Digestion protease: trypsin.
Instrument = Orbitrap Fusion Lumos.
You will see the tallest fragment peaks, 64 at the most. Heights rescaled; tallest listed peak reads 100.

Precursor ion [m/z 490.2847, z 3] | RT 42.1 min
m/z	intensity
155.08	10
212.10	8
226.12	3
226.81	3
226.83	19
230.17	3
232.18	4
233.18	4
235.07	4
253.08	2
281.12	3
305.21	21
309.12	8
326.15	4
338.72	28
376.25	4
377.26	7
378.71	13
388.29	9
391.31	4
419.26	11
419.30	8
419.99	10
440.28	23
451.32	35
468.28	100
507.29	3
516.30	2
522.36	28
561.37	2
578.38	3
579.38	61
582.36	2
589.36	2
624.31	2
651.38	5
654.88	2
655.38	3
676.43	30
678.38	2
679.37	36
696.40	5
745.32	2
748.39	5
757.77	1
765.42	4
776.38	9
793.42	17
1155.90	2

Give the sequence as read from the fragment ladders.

With a charge of 3+, the precursor at m/z 490.2847 amounts to 1467.832 Da as a neutral molecule.

The y series is read from the C-terminus and starts from water plus a proton (19.018):
y1 451.32: +432.30 = K(+304.21)
y2 522.36: +71.04 = A
y3 579.38: +57.02 = G
y4 676.43: +97.05 = P
Difference between MH+ and the last y ion: 792.41 = a gap that this step does not resolve

b series | from N-terminus | start H+ (1.007):
b1 468.28: +467.27 = Y with the terminal +304.21
b3 679.37: +211.09 = a gap consistent with N + P
b4 793.42: +114.05 = N

The steps fix (+304.21)-Y[211.09]NPGAK(+304.21), where a mass stands for residues that they leave open.

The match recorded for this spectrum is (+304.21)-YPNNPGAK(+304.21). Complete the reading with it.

211.09: PN, 211.096 by calculation
Whole peptide: calculated 1467.833 Da, measured 1467.832.

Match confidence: firm
Peaks accounted for: y1 at 451.32 | y2 at 522.36 | y3 at 579.38 | y4 at 676.43 | y4^2+ at 338.72 | b1 at 468.28 | b3 at 679.37 | b4 at 793.42 | y3-H2O at 561.37 | b4-NH3 at 776.38 | a1 at 440.28 | a3 at 651.38 | a4 at 765.42 | PG internal at 155.08 | PN internal at 212.10 | PGA internal at 226.12 | PNN internal at 326.15 | intact tag at 305.21